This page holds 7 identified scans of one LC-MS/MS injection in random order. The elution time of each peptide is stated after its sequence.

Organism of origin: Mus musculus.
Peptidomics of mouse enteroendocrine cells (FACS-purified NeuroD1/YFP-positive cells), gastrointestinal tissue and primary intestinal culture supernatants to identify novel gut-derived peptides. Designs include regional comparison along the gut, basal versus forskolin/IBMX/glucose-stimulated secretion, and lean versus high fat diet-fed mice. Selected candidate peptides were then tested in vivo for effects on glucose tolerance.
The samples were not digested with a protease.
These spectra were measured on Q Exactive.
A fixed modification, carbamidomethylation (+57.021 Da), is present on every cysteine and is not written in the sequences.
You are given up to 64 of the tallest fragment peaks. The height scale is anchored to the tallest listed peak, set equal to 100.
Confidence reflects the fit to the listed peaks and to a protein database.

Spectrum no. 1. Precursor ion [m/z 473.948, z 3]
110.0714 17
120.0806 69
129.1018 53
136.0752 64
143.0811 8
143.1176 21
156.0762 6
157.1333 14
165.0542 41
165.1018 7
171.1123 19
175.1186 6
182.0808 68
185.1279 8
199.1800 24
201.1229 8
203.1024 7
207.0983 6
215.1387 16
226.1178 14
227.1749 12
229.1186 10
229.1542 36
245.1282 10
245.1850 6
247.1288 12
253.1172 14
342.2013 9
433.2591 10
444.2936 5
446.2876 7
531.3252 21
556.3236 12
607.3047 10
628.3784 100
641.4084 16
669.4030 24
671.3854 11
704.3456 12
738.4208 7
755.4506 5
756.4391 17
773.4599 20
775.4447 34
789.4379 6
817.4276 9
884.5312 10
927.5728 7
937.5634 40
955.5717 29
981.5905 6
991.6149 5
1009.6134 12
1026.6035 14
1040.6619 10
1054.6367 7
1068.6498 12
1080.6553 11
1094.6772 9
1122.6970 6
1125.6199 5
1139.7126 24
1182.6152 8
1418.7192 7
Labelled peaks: {"imm Y": 136.0752, "a2": 157.1333, "y1": 182.0808, "b2": 185.1279, "y2": 253.1172, "b5": 556.3236, "a6": 641.4084, "b6": 669.4030, "b7-H2O": 738.4208, "b7": 756.4391, "b8": 884.5312, "a9": 927.5728, "b9-H2O": 937.5634, "b9": 955.5717, "a10": 1040.6619, "b10": 1068.6498}
Sequence: AIRQSISKALVAY
Probability correct: 0.99
Eluted at 67.2 min

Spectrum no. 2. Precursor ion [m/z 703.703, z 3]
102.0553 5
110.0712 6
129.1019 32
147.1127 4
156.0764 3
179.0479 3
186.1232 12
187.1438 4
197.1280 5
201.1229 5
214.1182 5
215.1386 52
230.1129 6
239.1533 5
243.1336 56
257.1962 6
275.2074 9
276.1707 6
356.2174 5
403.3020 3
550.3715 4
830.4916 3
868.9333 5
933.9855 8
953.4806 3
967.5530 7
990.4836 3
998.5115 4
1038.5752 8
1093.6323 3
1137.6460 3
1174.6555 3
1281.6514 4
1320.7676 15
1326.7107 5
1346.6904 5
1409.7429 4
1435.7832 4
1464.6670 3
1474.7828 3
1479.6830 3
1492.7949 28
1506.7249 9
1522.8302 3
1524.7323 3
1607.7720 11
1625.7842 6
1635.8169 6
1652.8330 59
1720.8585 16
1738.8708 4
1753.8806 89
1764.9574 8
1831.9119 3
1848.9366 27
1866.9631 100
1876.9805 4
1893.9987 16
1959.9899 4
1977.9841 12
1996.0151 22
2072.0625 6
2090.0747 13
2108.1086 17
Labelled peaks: {"imm E": 102.0553, "y1-H2O": 129.1019, "y1": 147.1127, "a2": 215.1386, "b2": 243.1336, "y2-H2O": 257.1962, "y2": 275.2074, "int. FK": 276.1707, "b3": 356.2174, "y3": 403.3020, "y4": 550.3715, "y14-NH3++": 868.9333, "y15++": 933.9855, "y16++": 998.5115, "y8": 1093.6323, "y11": 1435.7832, "y12-H2O": 1474.7828, "y12": 1492.7949, "y13-NH3": 1635.8169, "y13": 1652.8330, "y14": 1753.8806, "y15": 1866.9631, "y16-H2O": 1977.9841, "y16": 1996.0151}
Sequence: LELTCGDQVCRQVFKKK
Probability correct: 0.99
Eluted at 64.9 min

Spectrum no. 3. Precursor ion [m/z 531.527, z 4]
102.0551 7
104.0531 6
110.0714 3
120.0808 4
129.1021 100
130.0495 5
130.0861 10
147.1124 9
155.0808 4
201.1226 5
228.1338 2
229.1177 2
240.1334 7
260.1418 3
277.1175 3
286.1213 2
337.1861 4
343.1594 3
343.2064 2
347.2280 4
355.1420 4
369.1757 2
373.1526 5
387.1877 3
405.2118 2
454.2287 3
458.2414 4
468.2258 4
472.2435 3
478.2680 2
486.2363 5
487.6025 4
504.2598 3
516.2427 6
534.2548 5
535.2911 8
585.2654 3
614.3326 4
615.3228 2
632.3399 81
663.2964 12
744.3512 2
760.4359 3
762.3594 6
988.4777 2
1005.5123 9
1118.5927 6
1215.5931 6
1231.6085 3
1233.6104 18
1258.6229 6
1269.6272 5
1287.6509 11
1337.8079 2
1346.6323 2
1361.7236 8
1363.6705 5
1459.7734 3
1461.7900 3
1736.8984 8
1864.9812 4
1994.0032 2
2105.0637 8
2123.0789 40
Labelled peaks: {"a1": 102.0551, "imm M": 104.0531, "imm F": 120.0808, "y1-H2O": 129.1021, "b1": 130.0495, "y1-NH3": 130.0861, "y1": 147.1124, "int. PG": 155.0808, "int. SL": 201.1226, "int. LN": 228.1338, "int. EV": 229.1177, "int. MK": 260.1418, "int. FE": 277.1175, "int. PGM": 286.1213, "int. DLN": 343.1594, "y3": 347.2280, "b3-H2O": 369.1757, "int. PGMS": 373.1526, "b3": 387.1877, "int. EKF": 405.2118, "y4": 478.2680, "int. PGMSL": 486.2363, "y13+++": 487.6025, "b4-H2O": 516.2427, "b4": 534.2548, "y5": 535.2911, "y6-H2O": 614.3326, "y6-NH3": 615.3228, "y6": 632.3399, "b5": 663.2964, "b6-H2O": 744.3512, "y7": 760.4359, "b6": 762.3594, "y9": 1005.5123, "b10-NH3": 1215.5931, "b11-NH3": 1346.6323, "y12": 1361.7236, "b11": 1363.6705, "y15": 1736.8984, "y16": 1864.9812, "p": 2123.0789}
Sequence: (+42.01)-SEKFEVKDLNMKPGMSLK
Probability correct: 0.99
Eluted at 68.0 min

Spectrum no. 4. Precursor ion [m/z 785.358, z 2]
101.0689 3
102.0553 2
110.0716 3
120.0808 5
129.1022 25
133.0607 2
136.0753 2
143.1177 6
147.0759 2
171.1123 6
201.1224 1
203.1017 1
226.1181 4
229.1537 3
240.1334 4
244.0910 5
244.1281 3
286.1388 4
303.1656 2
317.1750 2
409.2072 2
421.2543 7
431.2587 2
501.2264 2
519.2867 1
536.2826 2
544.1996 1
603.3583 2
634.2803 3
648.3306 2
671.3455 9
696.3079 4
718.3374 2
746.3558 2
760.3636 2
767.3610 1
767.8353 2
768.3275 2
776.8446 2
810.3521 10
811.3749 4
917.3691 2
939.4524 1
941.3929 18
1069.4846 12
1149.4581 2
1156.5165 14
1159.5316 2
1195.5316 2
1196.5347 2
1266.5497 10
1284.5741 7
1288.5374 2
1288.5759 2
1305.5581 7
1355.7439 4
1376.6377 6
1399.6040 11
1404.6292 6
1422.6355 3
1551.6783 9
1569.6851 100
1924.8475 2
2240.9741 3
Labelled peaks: {"imm Q": 101.0689, "imm F": 120.0808, "a2": 143.1177, "b2": 171.1123, "b3": 286.1388, "y3": 421.2543, "b5": 501.2264, "y4": 536.2826, "y10-NH3++": 634.2803, "y5": 696.3079, "b7": 760.3636, "p-NH3++": 776.8446, "y6": 810.3521, "y7": 941.3929, "y8": 1069.4846, "b10": 1149.4581, "y9": 1156.5165, "y10": 1284.5741, "b11-NH3": 1288.5374, "b11": 1305.5581, "a12": 1376.6377, "y11": 1399.6040, "b12": 1404.6292}
Sequence: GLDQSKMNCDRVF
Probability correct: 0.99
Eluted at 62.7 min

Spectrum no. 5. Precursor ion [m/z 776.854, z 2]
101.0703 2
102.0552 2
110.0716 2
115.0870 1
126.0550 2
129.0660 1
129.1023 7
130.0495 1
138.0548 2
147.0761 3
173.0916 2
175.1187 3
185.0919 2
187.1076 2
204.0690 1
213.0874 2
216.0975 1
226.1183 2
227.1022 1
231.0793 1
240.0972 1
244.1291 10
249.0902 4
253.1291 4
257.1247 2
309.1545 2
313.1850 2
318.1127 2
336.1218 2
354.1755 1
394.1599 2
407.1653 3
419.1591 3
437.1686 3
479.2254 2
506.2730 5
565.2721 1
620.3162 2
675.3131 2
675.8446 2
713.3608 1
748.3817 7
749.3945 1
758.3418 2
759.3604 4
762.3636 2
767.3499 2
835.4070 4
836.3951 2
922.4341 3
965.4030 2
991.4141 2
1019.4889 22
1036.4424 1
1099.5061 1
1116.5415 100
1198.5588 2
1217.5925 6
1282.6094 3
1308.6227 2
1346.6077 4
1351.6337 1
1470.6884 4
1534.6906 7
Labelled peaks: {"int. GA-CO": 101.0703, "int. GA": 129.0660, "y1": 175.1187, "int. PS": 185.0919, "int. SGA": 216.0975, "int. TM(+15.99)-H2O": 231.0793, "int. TM(+15.99)": 249.0902, "b3-H2O": 318.1127, "b3": 336.1218, "b4-H2O": 419.1591, "b4": 437.1686, "y4": 506.2730, "y5": 620.3162, "y7": 748.3817, "y8": 835.4070, "y9": 922.4341, "y10": 1019.4889, "y11-NH3": 1099.5061, "y11": 1116.5415, "y12": 1217.5925, "y13-H2O": 1346.6077}
Sequence: STM(+15.99)TPPSSGANPYAR
Probability correct: 0.99
Eluted at 34.5 min

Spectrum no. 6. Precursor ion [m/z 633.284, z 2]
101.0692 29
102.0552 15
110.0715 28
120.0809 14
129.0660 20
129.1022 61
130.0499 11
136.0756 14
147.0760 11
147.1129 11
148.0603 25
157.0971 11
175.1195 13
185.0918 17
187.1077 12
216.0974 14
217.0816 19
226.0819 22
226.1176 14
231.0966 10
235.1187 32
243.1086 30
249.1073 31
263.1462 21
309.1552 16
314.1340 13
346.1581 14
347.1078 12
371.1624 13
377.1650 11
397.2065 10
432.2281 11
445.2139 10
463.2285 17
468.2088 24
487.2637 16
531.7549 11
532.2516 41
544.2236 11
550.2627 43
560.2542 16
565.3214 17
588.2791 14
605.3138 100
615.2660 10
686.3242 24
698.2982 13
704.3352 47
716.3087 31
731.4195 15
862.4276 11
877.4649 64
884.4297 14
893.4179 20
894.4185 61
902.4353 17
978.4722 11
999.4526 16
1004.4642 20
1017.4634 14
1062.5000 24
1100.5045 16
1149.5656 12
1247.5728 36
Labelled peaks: {"imm E": 102.0552, "imm H": 110.0715, "y1-H2O": 130.0499, "y1": 148.0603, "y2-H2O": 231.0966, "b2": 235.1187, "y2": 249.1073, "int. PTD": 314.1340, "b4-H2O": 445.2139, "b4": 463.2285, "int. PGPTD": 468.2088, "b5-H2O": 532.2516, "y5-H2O": 544.2236, "b5": 550.2627, "b7-H2O": 686.3242, "y7-H2O": 698.2982, "b7": 704.3352, "y7": 716.3087, "b9-H2O": 884.4297, "b9": 902.4353, "b10-H2O": 999.4526, "b10": 1017.4634, "b11-H2O": 1100.5045}
Sequence: HPEVSPGPTDTE
Probability correct: 0.99
Eluted at 33.8 min

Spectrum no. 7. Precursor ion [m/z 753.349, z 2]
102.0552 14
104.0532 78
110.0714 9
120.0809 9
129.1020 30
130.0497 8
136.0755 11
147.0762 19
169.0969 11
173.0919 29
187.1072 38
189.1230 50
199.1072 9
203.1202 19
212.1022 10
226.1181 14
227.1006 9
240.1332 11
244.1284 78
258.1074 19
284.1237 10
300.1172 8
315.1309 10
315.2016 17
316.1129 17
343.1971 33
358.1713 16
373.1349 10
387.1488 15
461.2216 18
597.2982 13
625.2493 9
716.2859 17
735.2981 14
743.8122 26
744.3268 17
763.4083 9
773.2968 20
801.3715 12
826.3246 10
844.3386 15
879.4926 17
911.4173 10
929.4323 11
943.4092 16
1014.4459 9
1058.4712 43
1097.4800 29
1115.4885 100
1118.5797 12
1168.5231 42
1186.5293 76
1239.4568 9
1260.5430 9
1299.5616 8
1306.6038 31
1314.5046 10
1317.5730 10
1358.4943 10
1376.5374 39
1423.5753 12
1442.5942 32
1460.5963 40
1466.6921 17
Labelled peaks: {"imm E": 102.0552, "imm M": 104.0532, "b2": 173.0919, "y2": 189.1230, "b3-H2O": 226.1181, "b3": 244.1284, "int. EQ": 258.1074, "int. GEQ": 315.1309, "a4": 315.2016, "b4": 343.1971, "int. EQE": 387.1488, "b8-H2O": 597.2982, "b10": 801.3715, "b11-H2O": 911.4173, "b11": 929.4323, "b12": 1058.4712, "b13-H2O": 1097.4800, "b13": 1115.4885, "b14-H2O": 1168.5231, "b14": 1186.5293, "b15-H2O": 1299.5616, "b15": 1317.5730}
Sequence: TAAVGGSAGEQEGAMVA
Probability correct: 0.99
Eluted at 41.2 min